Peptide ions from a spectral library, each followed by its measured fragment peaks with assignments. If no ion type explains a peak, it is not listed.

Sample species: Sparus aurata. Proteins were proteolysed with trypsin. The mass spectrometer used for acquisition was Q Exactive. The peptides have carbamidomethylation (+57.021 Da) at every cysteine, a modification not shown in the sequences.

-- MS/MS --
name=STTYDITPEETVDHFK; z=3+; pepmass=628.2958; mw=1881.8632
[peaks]
130.086 / 24 [y1-NH3]
136.075 / 59 [immonium Y]
147.112 / 25 [y1]
161.091 / 40 [a2]
171.076 / 28 [b2-H2O]
189.086 / 30 [b2]
272.123 / 34 [b3-H2O]
294.180 / 19 [y2]
330.164 / 15 [internal DIT]
356.143 / 18 [internal PEE]
380.143 / 49 [internal TYD]
431.239 / 32 [y3]
542.254 / 13 [y9-H2O 2+]
546.266 / 22 [y4]
551.262 / 62 [y9 2+]
601.786 / 24 [y10 2+]
645.333 / 16 [y5]
746.385 / 27 [y6]
857.409 / 11 [y7-H2O]
875.422 / 26 [y7]
1004.464 / 21 [y8]
1083.507 / 11 [y9-H2O]
1101.516 / 100 [y9]
1202.565 / 22 [y10]
How sure: 0.99

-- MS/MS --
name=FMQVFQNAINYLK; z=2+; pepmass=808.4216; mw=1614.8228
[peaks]
120.081 / 100 [immonium F]
129.102 / 26 [y1-H2O]
130.086 / 18 [y1-NH3]
136.075 / 44 [immonium Y]
147.112 / 30 [y1]
157.133 / 9 [internal AI-CO]
185.128 / 9 [internal AI]
200.139 / 16 [internal QV-CO]
228.133 / 13 [internal QV]
251.120 / 41 [a2]
260.105 / 19 [internal MQ]
260.196 / 13 [y2]
276.133 / 10 [internal FQ]
278.112 / 5 [internal NY]
279.115 / 19 [b2]
299.170 / 5 [internal NAI]
359.172 / 6 [internal MQV]
391.196 / 6 [internal INY]
407.173 / 39 [b3]
423.258 / 8 [y3]
461.213 / 7 [internal FQNA]
506.242 / 7 [b4]
537.302 / 24 [y4]
650.385 / 10 [y5]
721.423 / 10 [y6]
835.466 / 16 [y7]
946.499 / 9 [y8-NH3]
963.525 / 13 [y8]
1093.567 / 5 [y9-NH3]
1110.590 / 38 [y9]
1209.659 / 17 [y10]
How sure: 0.99